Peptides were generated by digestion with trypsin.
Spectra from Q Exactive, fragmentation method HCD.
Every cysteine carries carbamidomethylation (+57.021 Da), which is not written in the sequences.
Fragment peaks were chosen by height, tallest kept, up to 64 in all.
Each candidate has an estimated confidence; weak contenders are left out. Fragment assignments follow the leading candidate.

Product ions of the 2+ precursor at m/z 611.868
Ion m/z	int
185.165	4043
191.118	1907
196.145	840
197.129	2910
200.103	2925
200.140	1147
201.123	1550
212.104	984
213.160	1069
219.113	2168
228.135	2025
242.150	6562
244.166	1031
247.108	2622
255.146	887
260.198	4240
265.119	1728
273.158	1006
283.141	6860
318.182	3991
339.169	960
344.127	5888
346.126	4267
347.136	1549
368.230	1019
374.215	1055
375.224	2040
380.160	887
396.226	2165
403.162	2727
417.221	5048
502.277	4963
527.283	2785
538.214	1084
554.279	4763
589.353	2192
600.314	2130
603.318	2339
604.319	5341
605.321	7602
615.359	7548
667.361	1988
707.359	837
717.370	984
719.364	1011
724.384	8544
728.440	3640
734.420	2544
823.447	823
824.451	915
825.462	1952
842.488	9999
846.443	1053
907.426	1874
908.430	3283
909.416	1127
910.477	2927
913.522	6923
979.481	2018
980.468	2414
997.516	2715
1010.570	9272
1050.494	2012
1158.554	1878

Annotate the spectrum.
a2 = 185.165 | b2 = 213.160 | PAN internal = 283.141 | y3 = 374.215 | LPAN internal = 396.226 | y4 = 502.277 | y5 = 615.359 | y6 = 728.440 | y7-NH3 = 825.462 | y7 = 842.488 | y8 = 913.522 | y9 = 1010.570

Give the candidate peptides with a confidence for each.
1. VLPANLIQAQR - 99%

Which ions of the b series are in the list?
b2.

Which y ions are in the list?
y3, y4, y5, y6, y7, y8 and y9.

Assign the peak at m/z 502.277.
m/z 502.277 represents y4, namely the last 4 residues (QAQR), charge 1+.